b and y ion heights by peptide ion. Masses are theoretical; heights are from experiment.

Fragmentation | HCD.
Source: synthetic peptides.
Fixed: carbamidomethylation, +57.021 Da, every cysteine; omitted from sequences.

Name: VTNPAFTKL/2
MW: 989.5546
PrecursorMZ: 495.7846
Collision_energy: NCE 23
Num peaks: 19
132.10 4 y1
201.12 48 b2
260.20 7 y2
315.17 14 b3
338.71 10 y6++
361.24 7 y3
395.73 43 y7++
412.22 1 b4
430.24 2 b8++
446.25 9 y8++
483.26 4 b5
508.31 8 y4
579.35 6 y5
630.32 3 b6
676.40 100 y6
731.37 4 b7
790.45 77 y7
859.47 2 b8
891.49 26 y8

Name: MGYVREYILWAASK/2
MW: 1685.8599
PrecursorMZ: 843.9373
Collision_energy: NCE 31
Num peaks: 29
147.11 27 y1
234.14 66 y2
305.18 47 y3
352.13 7 b3
376.22 42 y4
450.21 3 b7++
506.75 7 b8++
562.30 26 y5
563.29 14 b9++
607.30 5 b5
618.84 1 y10++
656.33 20 b10++
668.37 1 y11++
675.38 13 y6
691.85 19 b11++
727.37 4 b12++
736.34 4 b6
749.91 3 y12++
770.88 1 b13++
778.42 3 y13++
788.47 3 y7
899.41 11 b7
1012.49 42 b8
1080.57 4 y9
1125.58 100 b9
1311.66 31 b10
1382.69 28 b11
1453.73 30 b12
1540.76 10 b13

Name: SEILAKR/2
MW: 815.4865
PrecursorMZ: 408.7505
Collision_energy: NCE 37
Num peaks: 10
175.12 77 y1
217.08 80 b2
244.17 8 y4++
300.71 2 y5++
303.21 12 y2
330.17 7 b3
374.25 58 y3
487.34 100 y4
600.42 67 y5
729.46 3 y6

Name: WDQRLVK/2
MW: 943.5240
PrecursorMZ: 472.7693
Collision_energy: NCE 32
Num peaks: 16
147.11 59 y1
246.18 12 y2
258.19 2 y4++
293.64 6 b4++
302.11 12 b2
322.22 55 y5++
350.18 11 b5++
359.27 3 y3
379.73 8 y6++
399.72 2 b6++
430.17 1 b3
586.27 23 b4
643.42 85 y5
699.36 37 b5
758.45 100 y6
798.43 42 b6

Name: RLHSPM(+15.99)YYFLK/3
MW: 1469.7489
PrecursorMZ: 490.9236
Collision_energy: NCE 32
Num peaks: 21
147.11 66 y1
204.13 35 b3++
247.65 28 b4++
260.20 23 y2
270.19 16 b2
296.17 12 b5++
369.69 80 b6++
407.25 70 b3
451.22 100 b7++
489.24 53 y7++
494.28 62 b4
532.76 52 y8++
570.33 15 y4
606.29 10 b9++
733.39 28 y5
738.37 12 b6
880.43 12 y6
901.43 14 b7
977.48 11 y7
1064.50 16 b8
1211.57 5 b9

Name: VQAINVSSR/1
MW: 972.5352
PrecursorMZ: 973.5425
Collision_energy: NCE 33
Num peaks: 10
175.12 45 y1
228.13 65 b2
262.15 20 y2
299.17 100 b3
349.18 20 y3
412.26 14 b4
448.25 13 y4
526.30 29 b5
625.37 35 b6
746.42 12 y7

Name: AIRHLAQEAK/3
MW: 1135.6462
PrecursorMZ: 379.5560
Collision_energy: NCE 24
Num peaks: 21
147.11 29 y1
185.13 3 b2
218.15 62 y2
239.65 31 b4++
296.19 48 b5++
330.19 13 y6++
331.71 35 b6++
341.23 19 b3
347.19 14 y3
395.74 81 b7++
460.26 96 b8++
475.25 34 y4
476.77 37 y8++
478.29 100 b4
495.78 20 b9++
533.31 21 y9++
546.29 77 y5
591.37 15 b5
659.37 13 y6
662.41 25 b6
790.47 5 b7

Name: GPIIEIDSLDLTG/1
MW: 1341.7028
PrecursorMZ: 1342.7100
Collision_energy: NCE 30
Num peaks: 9
155.08 25 b2
268.17 93 b3
381.25 52 b4
510.29 100 b5
623.38 63 b6
738.40 36 b7
825.44 36 b8
938.52 23 b9
1053.55 50 b10

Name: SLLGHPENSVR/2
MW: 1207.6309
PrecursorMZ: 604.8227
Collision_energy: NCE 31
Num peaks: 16
175.12 6 y1
201.12 15 b2
314.21 2 b3
351.18 3 y6++
371.23 1 b4
419.71 16 y7++
448.22 10 y8++
475.26 4 y4
504.76 20 y9++
508.29 15 b5
561.31 3 y10++
604.30 4 y5
701.36 100 y6
838.42 9 y7
895.44 24 y8
1008.52 9 y9

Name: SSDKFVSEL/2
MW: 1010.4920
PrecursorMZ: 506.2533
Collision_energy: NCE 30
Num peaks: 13
132.10 100 y1
175.07 15 b2
261.14 4 y2
290.10 2 b3
348.18 6 y3
418.19 8 b4
565.26 14 b5
664.33 24 b6
722.41 4 y6
751.36 13 b7
837.44 9 y7
880.40 17 b8
924.47 3 y8

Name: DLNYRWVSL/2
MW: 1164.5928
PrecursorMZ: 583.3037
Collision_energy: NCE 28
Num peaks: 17
132.10 27 y1
219.13 88 y2
229.12 25 b2
318.20 2 y3
343.16 9 b3
424.71 5 b6++
474.24 2 b7++
504.28 2 y4
506.22 2 b4
517.76 4 b8++
660.38 18 y5
662.33 18 b5
823.45 31 y6
848.40 32 b6
937.49 89 y7
947.47 100 b7
1034.51 25 b8

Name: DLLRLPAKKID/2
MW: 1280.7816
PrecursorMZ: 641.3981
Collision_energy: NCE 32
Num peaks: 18
134.04 2 y1
229.12 7 b2
247.13 11 y2
342.20 2 b3
375.22 26 y3
454.29 2 b8++
498.30 10 b4
503.32 3 y4
518.34 77 b9++
527.34 2 y9++
574.88 100 b10++
583.88 15 y10++
611.39 11 b5
671.41 3 y6
779.48 21 b7
784.49 2 y7
907.57 55 b8
1035.67 7 b9

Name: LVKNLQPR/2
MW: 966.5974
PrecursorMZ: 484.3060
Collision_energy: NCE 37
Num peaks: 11
175.12 6 y1
213.16 6 b2
272.17 21 y2
378.23 29 y6++
400.23 10 y3
427.76 5 y7++
455.30 3 b4
513.31 30 y4
627.36 100 y5
755.45 88 y6
854.52 10 y7

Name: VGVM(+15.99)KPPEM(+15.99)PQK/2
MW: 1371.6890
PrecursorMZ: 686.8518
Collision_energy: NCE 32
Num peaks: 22
147.11 6 y1
157.10 4 b2
256.17 24 b3
275.17 2 y2
372.22 20 y3
403.20 29 b4
421.71 4 y7++
485.75 2 y8++
501.24 4 b9++
519.26 7 y4
531.30 11 b5
559.27 8 y9++
608.81 3 y10++
628.35 2 b6
637.32 10 y11++
648.30 2 y5
745.35 9 y6
842.41 100 y7
854.44 3 b8
970.50 13 y8
1001.48 6 b9
1117.54 3 y9